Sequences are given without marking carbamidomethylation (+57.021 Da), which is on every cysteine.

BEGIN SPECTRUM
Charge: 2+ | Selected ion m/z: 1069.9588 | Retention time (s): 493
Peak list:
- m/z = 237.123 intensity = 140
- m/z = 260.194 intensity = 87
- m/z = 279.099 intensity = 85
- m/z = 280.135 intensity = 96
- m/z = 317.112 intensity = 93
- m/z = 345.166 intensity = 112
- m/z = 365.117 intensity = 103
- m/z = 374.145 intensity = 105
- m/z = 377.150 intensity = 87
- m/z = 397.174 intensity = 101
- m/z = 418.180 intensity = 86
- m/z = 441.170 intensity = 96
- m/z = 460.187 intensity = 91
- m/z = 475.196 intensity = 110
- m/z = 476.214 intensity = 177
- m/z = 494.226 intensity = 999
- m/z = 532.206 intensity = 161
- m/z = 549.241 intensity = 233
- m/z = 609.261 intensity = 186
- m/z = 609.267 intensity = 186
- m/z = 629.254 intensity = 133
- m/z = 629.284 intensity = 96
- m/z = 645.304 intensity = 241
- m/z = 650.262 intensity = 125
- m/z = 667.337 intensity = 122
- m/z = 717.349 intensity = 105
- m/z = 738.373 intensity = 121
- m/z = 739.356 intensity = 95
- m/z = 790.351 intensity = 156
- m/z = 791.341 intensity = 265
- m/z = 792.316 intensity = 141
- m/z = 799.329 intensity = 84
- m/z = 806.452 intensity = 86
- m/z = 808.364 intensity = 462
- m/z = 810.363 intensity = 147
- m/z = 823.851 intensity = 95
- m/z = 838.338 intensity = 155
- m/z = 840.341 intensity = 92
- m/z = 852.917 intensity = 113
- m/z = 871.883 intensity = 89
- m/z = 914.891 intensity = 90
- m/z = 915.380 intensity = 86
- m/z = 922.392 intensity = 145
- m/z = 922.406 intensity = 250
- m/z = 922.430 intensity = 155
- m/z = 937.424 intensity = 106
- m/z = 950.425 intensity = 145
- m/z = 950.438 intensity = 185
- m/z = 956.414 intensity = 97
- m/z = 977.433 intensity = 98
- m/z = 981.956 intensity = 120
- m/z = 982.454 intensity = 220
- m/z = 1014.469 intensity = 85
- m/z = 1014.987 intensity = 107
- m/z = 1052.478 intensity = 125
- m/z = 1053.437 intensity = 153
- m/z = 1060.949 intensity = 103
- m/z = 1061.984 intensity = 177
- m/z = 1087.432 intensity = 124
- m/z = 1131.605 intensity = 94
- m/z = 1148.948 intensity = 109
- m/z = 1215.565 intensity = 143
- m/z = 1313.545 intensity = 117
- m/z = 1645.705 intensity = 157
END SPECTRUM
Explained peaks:
397.174  y3 +TYN
494.226  y4 +P
609.261  y5 +D
1087.432  y9
645.304  b6
808.364  b7 +Y
1052.478  b9 +PF
1215.565  b10 +Y
1645.705  b14
279.099  y2-NH3
476.214  y4-H2O
792.316  y7-H2O
1313.545  y11-H2O
790.351  b7-H2O
791.341  b7-NH3
1060.949  parent-H2O(2+)
317.112  int(NSD)
475.196  int(TCVN)
Hits:
  IGTCVNYPFYNNSDPTYN [90%]
Theoretical neutral mass: 2137.9051 Da
Share of listed intensity explained: 40%
Cleavages seen: 7 of 17
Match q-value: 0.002
From protein: Endo-1,4-beta-xylanase Z (xynZ, P10478)
Organism: Acetivibrio thermocellus
Termini: one end was not made by the enzyme
Stretches of unproven order: I1-N6, P8-F9, N11-S13, T16-N18

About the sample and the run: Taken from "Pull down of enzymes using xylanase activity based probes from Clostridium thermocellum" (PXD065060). Species of origin: Acetivibrio thermocellus DSM 2360. Experimental condition: strain: DSM 2360; material: secretome; medium: MTC medium with cellobiose. Peptides were produced with trypsin as the protease. Mass spectrometer used: timsTOF HT.